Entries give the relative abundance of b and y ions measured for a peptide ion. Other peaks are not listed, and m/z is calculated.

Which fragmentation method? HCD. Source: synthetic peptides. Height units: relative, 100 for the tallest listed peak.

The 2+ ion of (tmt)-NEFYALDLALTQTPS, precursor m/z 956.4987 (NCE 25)
<pre>
203.103:100 = y2,
304.150:41 = y3,
432.209:5 = y4,
533.257:5 = y5,
620.324:8 = b3,
783.387:13 = b4,
854.425:20 = b5,
967.509:16 = b6,
1082.536:31 = b7,
1195.620:21 = b8,
1266.657:37 = b9,
1379.741:26 = b10,
1480.788:7 = b11,
1709.895:5 = b13
</pre>

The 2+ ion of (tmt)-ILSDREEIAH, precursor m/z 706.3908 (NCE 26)
<pre>
156.077:99 = y1,
227.114:27 = y2,
340.198:7 = y3,
343.254:36 = b1,
456.338:17 = b2,
536.795:30 = b7(2+),
593.337:30 = b8(2+),
628.856:79 = b9(2+),
658.397:46 = b4,
754.384:43 = y6,
814.498:7 = b5,
943.541:7 = b6,
956.443:15 = y8,
1069.527:49 = y9,
1072.584:16 = b7,
1185.668:19 = b8,
1256.705:100 = b9
</pre>

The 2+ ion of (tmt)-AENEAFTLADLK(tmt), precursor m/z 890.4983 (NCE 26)
<pre>
301.207:10 = b1,
376.276:23 = y1,
430.250:18 = b2,
489.360:100 = y2,
544.293:8 = b3,
604.387:14 = y3,
673.335:20 = b4,
675.424:16 = y4,
744.373:16 = b5,
788.508:9 = y5,
992.489:11 = b7,
1036.624:12 = y7,
1105.573:10 = b8,
1107.661:14 = y8,
1176.610:10 = b9,
1236.704:4 = y9,
1291.637:65 = b10,
1350.747:9 = y10,
1404.721:9 = b11,
1479.789:5 = y11
</pre>

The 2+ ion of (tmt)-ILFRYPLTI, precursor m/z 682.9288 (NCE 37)
<pre>
132.102:11 = y1,
233.150:52 = y2,
343.254:81 = b1,
346.234:2 = y3,
380.258:100 = b4(2+),
443.286:24 = y4,
456.338:61 = b2,
461.789:27 = b5(2+),
510.316:24 = b6(2+),
566.858:36 = b7(2+),
606.350:12 = y5,
617.381:38 = b8(2+),
759.508:11 = b4,
762.451:10 = y6,
909.519:30 = y7,
922.571:3 = b5,
1022.603:57 = y8,
1132.708:6 = b7
</pre>

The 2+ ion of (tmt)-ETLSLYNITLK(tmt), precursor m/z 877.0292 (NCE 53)
<pre>
359.213:100 = b1,
376.276:28 = y1,
460.260:75 = b2,
489.360:9 = y2,
573.345:32 = b3,
590.407:5 = y3,
660.377:42 = b4,
773.461:8 = b5,
936.524:2 = b6,
1050.567:1 = b7
</pre>

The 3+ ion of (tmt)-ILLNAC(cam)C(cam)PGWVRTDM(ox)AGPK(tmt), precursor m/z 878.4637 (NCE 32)
<pre>
343.254:100 = b1,
376.276:8 = y1,
456.338:69 = b2,
473.328:26 = y2,
530.350:27 = y3,
560.803:4 = y8(2+),
569.422:47 = b3,
601.387:19 = y4,
610.337:2 = y9(2+),
683.465:22 = b4,
703.377:2 = y10(2+),
748.422:37 = y5,
754.502:17 = b5,
780.414:12 = y12(2+),
860.429:7 = y13(2+),
863.449:3 = y6,
914.533:11 = b6,
940.444:7 = y14(2+),
943.484:51 = b14(2+),
964.497:4 = y7,
975.963:5 = y15(2+),
1032.984:9 = y16(2+),
1074.564:14 = b7,
1081.031:4 = b17(2+),
1089.526:10 = y17(2+),
1171.616:5 = b8,
1228.638:4 = b9
</pre>

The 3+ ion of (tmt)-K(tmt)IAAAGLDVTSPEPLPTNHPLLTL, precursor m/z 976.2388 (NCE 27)
<pre>
233.150:3 = y2,
386.278:3 = b3(2+),
421.797:3 = b4(2+),
457.315:7 = b5(2+),
485.826:10 = b6(2+),
542.368:17 = b7(2+),
556.370:13 = y5,
599.882:90 = b8(2+),
608.358:13 = y11(2+),
649.416:80 = b9(2+),
693.429:3 = y6,
699.940:80 = b10(2+),
721.406:37 = y13(2+),
743.456:100 = b11(2+),
764.922:10 = y14(2+),
807.472:3 = y7,
815.446:3 = y15(2+),
856.503:50 = b13(2+),
905.030:3 = b14(2+),
961.572:23 = b15(2+),
1005.573:30 = y9,
1117.643:3 = b18(2+),
1186.173:7 = b19(2+),
1198.756:7 = b8,
1215.710:30 = y11,
1297.824:10 = b9,
1398.872:10 = b10,
1441.805:40 = y13,
1485.904:13 = b11,
1528.837:10 = y14,
1629.885:7 = y15
</pre>

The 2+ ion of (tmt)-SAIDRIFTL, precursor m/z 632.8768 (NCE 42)
<pre>
132.102:12 = y1,
233.150:41 = y2,
317.202:40 = b1,
380.218:3 = y3,
386.729:89 = b5(2+),
388.239:69 = b2,
443.271:11 = b6(2+),
501.323:84 = b3,
516.806:12 = b7(2+),
567.329:16 = b8(2+),
616.350:100 = b4,
649.403:65 = y5,
764.430:8 = y6,
877.514:8 = y7,
948.551:13 = y8
</pre>

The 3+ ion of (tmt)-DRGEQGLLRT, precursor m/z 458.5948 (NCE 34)
<pre>
120.066:12 = y1,
251.153:22 = b2(2+),
276.167:12 = y2,
279.664:4 = b3(2+),
344.185:27 = b4(2+),
345.197:22 = b1,
389.251:31 = y3,
408.214:12 = b5(2+),
436.725:55 = b6(2+),
493.267:100 = b7(2+),
502.335:12 = y4,
515.294:27 = y9(2+),
549.809:57 = b8(2+),
558.320:39 = b3,
687.415:16 = y6,
872.442:4 = b6,
873.479:8 = y8,
985.526:6 = b7
</pre>